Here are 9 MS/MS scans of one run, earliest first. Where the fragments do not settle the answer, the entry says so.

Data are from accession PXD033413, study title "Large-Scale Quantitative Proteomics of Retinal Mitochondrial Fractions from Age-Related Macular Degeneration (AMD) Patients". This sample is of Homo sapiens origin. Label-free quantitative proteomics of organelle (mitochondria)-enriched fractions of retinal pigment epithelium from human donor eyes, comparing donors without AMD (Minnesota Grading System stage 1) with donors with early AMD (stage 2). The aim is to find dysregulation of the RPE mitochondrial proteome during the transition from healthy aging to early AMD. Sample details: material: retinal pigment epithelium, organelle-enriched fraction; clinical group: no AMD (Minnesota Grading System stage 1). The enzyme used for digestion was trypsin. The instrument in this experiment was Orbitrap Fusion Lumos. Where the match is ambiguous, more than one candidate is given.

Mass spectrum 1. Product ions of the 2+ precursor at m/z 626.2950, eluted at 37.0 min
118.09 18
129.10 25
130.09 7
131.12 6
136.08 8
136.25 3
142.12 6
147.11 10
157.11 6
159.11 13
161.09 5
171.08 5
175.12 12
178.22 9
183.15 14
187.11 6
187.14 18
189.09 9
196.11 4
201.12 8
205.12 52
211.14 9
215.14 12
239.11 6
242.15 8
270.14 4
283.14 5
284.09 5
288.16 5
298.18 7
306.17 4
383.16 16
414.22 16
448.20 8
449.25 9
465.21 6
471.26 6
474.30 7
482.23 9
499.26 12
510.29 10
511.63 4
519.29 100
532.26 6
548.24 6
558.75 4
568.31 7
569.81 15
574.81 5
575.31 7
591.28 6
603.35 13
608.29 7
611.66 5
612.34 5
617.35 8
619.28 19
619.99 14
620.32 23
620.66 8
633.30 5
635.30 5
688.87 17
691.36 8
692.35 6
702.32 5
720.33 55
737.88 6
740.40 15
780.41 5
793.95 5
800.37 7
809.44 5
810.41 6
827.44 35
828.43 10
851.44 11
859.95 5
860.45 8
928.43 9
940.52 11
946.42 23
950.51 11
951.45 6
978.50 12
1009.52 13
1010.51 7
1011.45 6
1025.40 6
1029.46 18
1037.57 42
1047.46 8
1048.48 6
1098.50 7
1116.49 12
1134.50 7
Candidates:
* N(-17.03)GEVVHTPETSV: leaning, 70%
Interpreted peaks: 118.09 y1 | 187.11 y2-H2O | 205.12 y2 | 284.09 b3 | 288.16 y3-H2O | 306.17 y3 | 383.16 b4 | 465.21 b9-NH3²⁺ | 482.23 b5 | 532.26 y5 | 558.75 b11-H2O²⁺ | 619.28 b6 | 633.30 y6 | 702.32 b7-H2O | 720.33 b7 | 800.37 b8-NH3 | 851.44 y8-H2O | 928.43 b9-H2O | 946.42 b9 | 950.51 y9-H2O | 1029.46 b10-H2O | 1047.46 b10 | 1116.49 b11-H2O | 1134.50 b11

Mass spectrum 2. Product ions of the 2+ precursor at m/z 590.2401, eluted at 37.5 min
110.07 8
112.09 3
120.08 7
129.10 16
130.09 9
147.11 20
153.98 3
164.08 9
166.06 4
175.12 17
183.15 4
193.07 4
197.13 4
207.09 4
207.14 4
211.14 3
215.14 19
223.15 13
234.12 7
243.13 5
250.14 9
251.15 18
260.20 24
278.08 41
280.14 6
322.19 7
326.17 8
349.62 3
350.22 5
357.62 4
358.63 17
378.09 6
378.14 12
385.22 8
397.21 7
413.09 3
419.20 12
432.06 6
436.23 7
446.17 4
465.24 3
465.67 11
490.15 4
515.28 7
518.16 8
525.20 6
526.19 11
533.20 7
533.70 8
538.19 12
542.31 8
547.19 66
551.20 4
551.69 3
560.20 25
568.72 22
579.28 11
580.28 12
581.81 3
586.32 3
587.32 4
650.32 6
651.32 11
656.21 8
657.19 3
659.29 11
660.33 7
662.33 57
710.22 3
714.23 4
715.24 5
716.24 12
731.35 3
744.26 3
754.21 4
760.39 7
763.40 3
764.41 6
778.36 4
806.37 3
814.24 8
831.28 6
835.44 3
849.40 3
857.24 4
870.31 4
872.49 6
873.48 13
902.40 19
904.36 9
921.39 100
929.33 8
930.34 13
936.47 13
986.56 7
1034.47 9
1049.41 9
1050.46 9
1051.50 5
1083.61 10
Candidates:
* LHVDPENFR with an iron(III) ion in place of three protons (+52.911 Da); the site is not settled: fairly confident, 90%
Interpreted peaks: 110.07 immonium H | 112.09 immonium R-NH3 | 120.08 immonium F | 175.12 y1 | 223.15 a2 | 251.15 b2 | 322.19 y2 | 350.22 b3 | 419.20 y3-NH3 | 436.23 y3 | 518.16 b4 | 533.70 y8²⁺ | 662.33 y5 | 929.33 y7

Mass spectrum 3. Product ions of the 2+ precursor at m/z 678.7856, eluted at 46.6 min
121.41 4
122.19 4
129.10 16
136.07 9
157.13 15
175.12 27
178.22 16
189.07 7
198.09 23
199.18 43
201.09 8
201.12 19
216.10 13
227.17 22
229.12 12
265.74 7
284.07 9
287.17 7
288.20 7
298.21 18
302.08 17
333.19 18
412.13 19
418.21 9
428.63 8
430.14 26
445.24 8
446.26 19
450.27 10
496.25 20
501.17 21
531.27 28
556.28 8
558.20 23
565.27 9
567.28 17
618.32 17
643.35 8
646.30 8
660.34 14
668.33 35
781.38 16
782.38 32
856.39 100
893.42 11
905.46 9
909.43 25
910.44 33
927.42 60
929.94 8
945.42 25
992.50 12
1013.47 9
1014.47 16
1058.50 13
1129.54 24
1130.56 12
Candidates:
* C(+39.99)ASQAGMTAYGTR: leaning, 70%
Interpreted peaks: 136.07 immonium Y | 175.12 y1 | 189.07 internal GM | 198.09 internal SQ-H2O | 216.10 internal SQ | 284.07 b3-H2O | 302.08 b3 | 333.19 y3 | 412.13 b4-H2O | 430.14 b4 | 496.25 y4 | 501.17 b5 | 558.20 b6 | 567.28 y5 | 668.33 y6 | 856.39 y8 | 927.42 y9

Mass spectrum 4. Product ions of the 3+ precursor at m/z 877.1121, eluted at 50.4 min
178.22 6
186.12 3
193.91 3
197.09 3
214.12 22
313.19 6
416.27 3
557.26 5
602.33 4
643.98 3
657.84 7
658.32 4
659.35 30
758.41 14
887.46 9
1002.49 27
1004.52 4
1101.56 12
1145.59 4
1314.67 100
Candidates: unknown

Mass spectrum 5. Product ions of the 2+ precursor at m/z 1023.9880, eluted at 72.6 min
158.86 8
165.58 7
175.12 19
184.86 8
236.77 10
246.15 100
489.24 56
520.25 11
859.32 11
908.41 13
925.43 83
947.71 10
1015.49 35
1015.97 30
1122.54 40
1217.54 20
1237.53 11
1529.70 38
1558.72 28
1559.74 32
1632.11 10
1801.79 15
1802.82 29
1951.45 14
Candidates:
* RAEDGSVID(-18.01)YELIDQDAR: doubtful, 15%
* RAED(-18.01)GSVIDYELIDQDAR: doubtful, 15%
* RAEDGS(-18.01)VIDYELIDQDAR: doubtful, 5%
Interpreted peaks for the first candidate: 175.12 y1 | 246.15 y2 | 489.24 y4 | 908.41 b9-NH3 | 925.43 b9 | 1122.54 y9 | 1217.54 b11 | 1558.72 b14 | 1802.82 y16-NH3

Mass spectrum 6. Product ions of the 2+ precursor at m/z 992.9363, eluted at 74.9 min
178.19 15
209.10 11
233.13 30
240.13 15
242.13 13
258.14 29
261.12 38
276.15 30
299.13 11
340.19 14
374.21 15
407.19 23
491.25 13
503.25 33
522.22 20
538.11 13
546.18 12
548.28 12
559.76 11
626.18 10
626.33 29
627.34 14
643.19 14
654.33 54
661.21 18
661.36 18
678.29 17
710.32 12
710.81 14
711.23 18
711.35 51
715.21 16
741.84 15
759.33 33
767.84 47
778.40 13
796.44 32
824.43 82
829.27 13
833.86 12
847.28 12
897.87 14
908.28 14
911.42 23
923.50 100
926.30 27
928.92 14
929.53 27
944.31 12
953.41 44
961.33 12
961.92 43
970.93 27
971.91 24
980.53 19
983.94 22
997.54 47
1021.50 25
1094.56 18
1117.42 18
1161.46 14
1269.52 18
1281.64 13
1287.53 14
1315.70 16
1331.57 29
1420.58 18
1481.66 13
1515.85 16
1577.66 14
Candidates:
* YPIEHGIITNWDDMEK + an aluminium ion in place of three protons (+23.958 Da) (site open): fairly confident, 90%
Interpreted peaks: 233.13 a2 | 258.14 y2-H2O | 261.12 b2 | 276.15 y2 | 340.19 internal PIE | 374.21 b3 | 407.19 y3 | 503.25 b4 | 522.22 y4 | 643.19 y5-H2O | 654.33 b11-NH3²⁺ | 661.21 y5 | 829.27 y6-H2O | 847.28 y6 | 911.42 y15²⁺ | 923.50 b8 | 944.31 y7-NH3 | 961.33 y7 | 983.94 prec-H2O²⁺

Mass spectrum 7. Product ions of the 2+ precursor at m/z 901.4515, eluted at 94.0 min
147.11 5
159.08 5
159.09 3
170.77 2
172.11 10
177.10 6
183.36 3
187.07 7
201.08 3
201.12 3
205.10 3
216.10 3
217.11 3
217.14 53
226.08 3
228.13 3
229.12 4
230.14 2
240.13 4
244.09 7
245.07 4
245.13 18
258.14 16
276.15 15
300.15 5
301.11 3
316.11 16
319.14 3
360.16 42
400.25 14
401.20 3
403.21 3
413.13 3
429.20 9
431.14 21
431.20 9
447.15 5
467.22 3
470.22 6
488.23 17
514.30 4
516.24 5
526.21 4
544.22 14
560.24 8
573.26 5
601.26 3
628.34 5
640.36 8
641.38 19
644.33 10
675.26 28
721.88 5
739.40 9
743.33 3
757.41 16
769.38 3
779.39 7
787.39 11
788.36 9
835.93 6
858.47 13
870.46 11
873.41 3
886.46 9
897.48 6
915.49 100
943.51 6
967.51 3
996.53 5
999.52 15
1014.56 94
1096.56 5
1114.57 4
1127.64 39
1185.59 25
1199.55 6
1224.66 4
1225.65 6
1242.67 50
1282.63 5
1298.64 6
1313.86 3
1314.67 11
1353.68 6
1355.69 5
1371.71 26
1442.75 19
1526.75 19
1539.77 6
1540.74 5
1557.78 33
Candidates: no confident match

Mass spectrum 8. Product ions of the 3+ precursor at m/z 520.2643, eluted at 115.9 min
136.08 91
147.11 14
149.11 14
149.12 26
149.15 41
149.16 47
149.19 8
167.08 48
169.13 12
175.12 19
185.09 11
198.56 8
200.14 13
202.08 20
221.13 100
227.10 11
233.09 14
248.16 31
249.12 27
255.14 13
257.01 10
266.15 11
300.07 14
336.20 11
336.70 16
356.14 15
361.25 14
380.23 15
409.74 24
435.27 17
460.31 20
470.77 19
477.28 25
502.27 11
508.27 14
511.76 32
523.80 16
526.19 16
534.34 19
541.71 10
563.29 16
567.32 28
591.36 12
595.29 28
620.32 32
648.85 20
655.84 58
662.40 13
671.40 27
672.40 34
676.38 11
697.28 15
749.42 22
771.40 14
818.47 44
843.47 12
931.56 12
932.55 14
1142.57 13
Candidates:
* TFAPEEISAMVLTK with a sodium ion in place of a proton (+21.982 Da) (unlocalised): fairly confident, 90%
Interpreted peaks: 147.11 y1 | 221.13 a2 | 248.16 y2 | 249.12 b2 | 361.25 y3 | 460.31 y4 | 591.36 y5 | 620.32 y11²⁺ | 655.84 y12²⁺ | 697.28 b6 | 749.42 y7 | 1142.57 y10

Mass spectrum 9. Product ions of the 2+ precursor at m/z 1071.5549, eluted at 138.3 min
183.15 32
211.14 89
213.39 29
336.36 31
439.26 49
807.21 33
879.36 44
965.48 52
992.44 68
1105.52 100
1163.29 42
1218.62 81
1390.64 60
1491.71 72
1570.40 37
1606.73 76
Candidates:
* LVPLLDTGDIIID(-18.01)GGNSEYR: doubtful, 20%
* LVPLLDTGDIIIDGGNS(-18.01)EYR: doubtful, 10%
* LVPLLDTGDIIIDGGNSE(-18.01)YR: doubtful, 5%
Interpreted peaks for the first candidate: 183.15 internal PL-CO | 211.14 internal PL | 439.26 internal PLLD | 879.36 y8 | 965.48 y18²⁺ | 992.44 y9 | 1105.52 y10 | 1218.62 y11 | 1390.64 y13 | 1491.71 y14 | 1606.73 y15